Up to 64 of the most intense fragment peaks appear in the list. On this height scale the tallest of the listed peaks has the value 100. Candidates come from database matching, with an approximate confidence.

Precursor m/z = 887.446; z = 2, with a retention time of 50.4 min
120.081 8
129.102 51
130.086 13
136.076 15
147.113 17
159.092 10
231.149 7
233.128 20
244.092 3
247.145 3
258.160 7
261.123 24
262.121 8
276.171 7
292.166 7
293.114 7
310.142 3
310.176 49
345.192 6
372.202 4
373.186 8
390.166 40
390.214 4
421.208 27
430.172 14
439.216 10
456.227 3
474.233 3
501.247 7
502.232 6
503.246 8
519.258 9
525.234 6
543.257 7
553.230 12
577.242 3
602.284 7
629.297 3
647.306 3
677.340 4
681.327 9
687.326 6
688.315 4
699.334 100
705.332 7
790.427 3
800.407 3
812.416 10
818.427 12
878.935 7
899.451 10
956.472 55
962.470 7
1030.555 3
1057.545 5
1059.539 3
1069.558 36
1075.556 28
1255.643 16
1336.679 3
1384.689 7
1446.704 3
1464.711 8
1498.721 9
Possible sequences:
#1 KFNEWLGSLPYEYK 99%
PTMs: none; Matched intensity: 93%; Bond coverage: 12 of 13; From protein: Metallophosphoesterase domain-containing protein 1 (MPPED1, O15442); Position in protein: 130-143; Organism: Homo sapiens; Observed mass: 1772.877 Da; Order taken from the database: K1-F2
Identified fragments: y5+ at 699.334 | y8+ at 956.472 | y1-H2O+ at 129.102 | y2+ at 310.176 | int(PYE) at 390.166 | y9+ at 1069.558 | b9+ at 1075.556 | y3-H2O+ at 421.208 | int(PY) at 261.123 | int(PY-CO) at 233.128 | y1+ at 147.113 | y10+ at 1255.643 | imm. Y at 136.076 | int(NEW) at 430.172 | y1-NH3+ at 130.086 | b6+ at 818.427 | int(PYEY) at 553.230 | y3+ at 439.216 | y7+ at 899.451 | imm. W at 159.092 | y6+ at 812.416 | y12+ at 1498.721 | y5-H2O+ at 681.327 | b4+ at 519.258 | imm. F at 120.081 | b3-NH3+ at 373.186 | int(FN) at 262.121 | b12+ at 1464.711 | b2-H2O+ at 258.160 | b8+ at 962.470 | b5+ at 705.332 | y2-H2O+ at 292.166 | y11+ at 1384.689 | int(NEWL) at 543.257 | int(YE) at 293.114 | y4+ at 602.284 | b4-H2O+ at 501.247 | b2+ at 276.171 | p-NH3++ at 878.935 | b4-NH3+ at 502.232 | b5-H2O+ at 687.326 | b9-H2O+ at 1057.545 | b3+ at 390.214 | a5+ at 677.340 | b3-H2O+ at 372.202 | b5-NH3+ at 688.315 | int(NE) at 244.092 | b6-H2O+ at 800.407 | a6+ at 790.427 | int(FNEW) at 577.242 | b12-H2O+ at 1446.704

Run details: Sample: Homo sapiens. Enzyme: trypsin. Spectra were acquired by HCD fragmentation.